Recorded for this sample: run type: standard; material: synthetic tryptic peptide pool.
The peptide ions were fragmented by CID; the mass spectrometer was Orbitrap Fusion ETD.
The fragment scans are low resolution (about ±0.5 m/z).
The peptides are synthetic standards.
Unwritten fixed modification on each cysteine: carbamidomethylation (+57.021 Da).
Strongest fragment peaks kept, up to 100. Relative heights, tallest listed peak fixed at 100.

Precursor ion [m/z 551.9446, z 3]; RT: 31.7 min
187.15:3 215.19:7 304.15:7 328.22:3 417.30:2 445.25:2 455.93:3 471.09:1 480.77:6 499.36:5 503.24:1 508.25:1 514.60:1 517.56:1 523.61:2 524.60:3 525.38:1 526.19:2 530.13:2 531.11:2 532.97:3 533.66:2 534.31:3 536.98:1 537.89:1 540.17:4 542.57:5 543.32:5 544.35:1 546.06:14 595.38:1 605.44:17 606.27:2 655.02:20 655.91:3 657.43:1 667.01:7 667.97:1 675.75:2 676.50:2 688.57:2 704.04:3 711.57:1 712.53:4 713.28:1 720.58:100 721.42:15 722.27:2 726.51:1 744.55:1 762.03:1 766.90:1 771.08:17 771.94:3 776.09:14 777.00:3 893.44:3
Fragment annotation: 304.15 y2 +ER | 455.93 y7^2+ | 499.36 y8^2+ +S | 605.44 y10^2+ +VL | 655.02 y11^2+ +V | 720.58 y12^2+ +M | 771.08 y13^2+ +T | 215.19 b2 +LT | 445.25 b4 +MV | 675.75 b12^2+ | 328.22 b3-H2O | 187.15 a2 | 546.06 precursor-H2O^3+
Putative IDs: {"LTMVVLSSEKM(ox)DER": 0.99}
Formula: C68H120N18O25S2; Calculated mass: 1652.8113 Da; Precursor neutral mass: 1652.812 Da; Order not fixed by the main ion series: V5-L6, S8-D12, E13-R14